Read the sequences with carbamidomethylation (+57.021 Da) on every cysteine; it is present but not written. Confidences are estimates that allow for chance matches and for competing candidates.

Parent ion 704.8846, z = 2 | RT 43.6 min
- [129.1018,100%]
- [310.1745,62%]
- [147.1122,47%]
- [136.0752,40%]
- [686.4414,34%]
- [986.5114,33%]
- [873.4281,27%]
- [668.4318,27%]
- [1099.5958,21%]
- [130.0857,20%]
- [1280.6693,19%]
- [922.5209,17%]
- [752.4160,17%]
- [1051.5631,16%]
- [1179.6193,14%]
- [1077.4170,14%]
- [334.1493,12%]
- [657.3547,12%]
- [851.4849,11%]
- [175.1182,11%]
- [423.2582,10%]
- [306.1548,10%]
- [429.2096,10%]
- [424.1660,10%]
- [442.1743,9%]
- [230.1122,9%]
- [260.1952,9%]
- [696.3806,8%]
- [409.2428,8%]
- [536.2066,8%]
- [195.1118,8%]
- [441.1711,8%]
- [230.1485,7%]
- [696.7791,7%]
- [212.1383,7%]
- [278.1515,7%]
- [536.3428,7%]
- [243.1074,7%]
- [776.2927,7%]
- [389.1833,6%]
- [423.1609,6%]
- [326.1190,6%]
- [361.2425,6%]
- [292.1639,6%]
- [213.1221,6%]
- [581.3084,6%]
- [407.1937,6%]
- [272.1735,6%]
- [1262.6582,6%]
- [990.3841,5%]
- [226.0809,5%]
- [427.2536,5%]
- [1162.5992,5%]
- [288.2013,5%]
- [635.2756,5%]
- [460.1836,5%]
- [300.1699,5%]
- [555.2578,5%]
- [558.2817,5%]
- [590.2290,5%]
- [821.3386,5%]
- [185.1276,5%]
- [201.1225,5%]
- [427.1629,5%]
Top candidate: KTQEAVSELIYK (prob. 99%)
Molecular formula: C63H105N15O21
Calculated monoisotopic mass: 1407.7609 Da
Intensity explained: 63%
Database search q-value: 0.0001
Protein: Nebulin (Neb, A0A571BF58)
Location: 5770-5781
Observed mass: 1407.755 Da
What each peak is:
147.1122: y1
310.1745: y2
423.2582: y3
536.3428: y4
752.4160: y6
851.4849: y7
922.5209: y8
1051.5631: y9
1179.6193: y10
1280.6693: y11
230.1485: b2
558.2817: b5
657.3547: b6
873.4281: b8
986.5114: b9
1099.5958: b10
1262.6582: b11
129.1018: y1-H2O
130.0857: y1-NH3
292.1639: y2-H2O
1162.5992: y10-NH3
581.3084: y10-H2O++
212.1383: b2-H2O
213.1221: b2-NH3
230.1122: internal TQ
136.0752: imm. Y

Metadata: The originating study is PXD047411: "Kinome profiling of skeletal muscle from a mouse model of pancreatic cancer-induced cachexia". This sample is of Mus musculus origin. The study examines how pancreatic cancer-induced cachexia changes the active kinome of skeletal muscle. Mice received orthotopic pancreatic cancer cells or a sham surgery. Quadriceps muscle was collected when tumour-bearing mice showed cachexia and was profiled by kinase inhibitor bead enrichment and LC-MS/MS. The sample: strain: C57BL/6J; material: quadriceps muscle; extract: multiplexed kinase inhibitor bead enrichment. Protease: trypsin. Acquisition details: instrument Q Exactive HF, fragmentation HCD.